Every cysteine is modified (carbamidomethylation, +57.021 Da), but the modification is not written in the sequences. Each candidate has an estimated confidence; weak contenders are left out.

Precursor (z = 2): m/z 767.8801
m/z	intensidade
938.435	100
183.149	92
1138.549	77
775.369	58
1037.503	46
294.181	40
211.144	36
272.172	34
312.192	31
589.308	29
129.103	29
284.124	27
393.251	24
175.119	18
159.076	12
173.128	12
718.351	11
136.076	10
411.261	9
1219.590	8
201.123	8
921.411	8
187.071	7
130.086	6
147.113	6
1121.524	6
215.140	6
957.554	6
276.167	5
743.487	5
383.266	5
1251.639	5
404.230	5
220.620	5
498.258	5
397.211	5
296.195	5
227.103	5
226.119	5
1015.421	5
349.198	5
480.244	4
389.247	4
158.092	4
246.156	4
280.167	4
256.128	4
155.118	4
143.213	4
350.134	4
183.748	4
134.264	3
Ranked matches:
* GEPLTVYGQ[+0.9840]GQQTR [firm]
PTMs: deamidation on Q9 | Calculated monoisotopic mass: 1533.7423 Da | Observed mass: 1533.746 Da | Order not shown by the fragments: G1-E2, G10-Q11
Annotation: 136.076 is imm Y; 158.092 is y1-NH3+; 159.076 is a2+; 173.128 is internal-TV-CO; 175.119 is y1+; 183.149 is internal-PL-CO; 187.071 is b2+; 201.123 is internal-TV; 211.144 is internal-PL; 215.140 is internal-LT; 227.103 is internal-EP; 256.128 is a3+; 276.167 is y2+; 284.124 is b3+; 294.181 is internal-PLT-H2O; 312.192 is internal-PLT; 350.134 is internal-YGQ[+0.9840]; 397.211 is b4+; 404.230 is y3+; 411.261 is internal-PLTV; 480.244 is b5-H2O+; 498.258 is b5+; 589.308 is y5+; 718.351 is y6+; 775.369 is y7+; 921.411 is y8-NH3+; 938.435 is y8+; 1037.503 is y9+; 1121.524 is y10-NH3+; 1138.549 is y10+; 1251.639 is y11+

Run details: The proteins underwent trypsin digestion. The mass spectrometer used was Q Exactive, with HCD as the fragmentation method.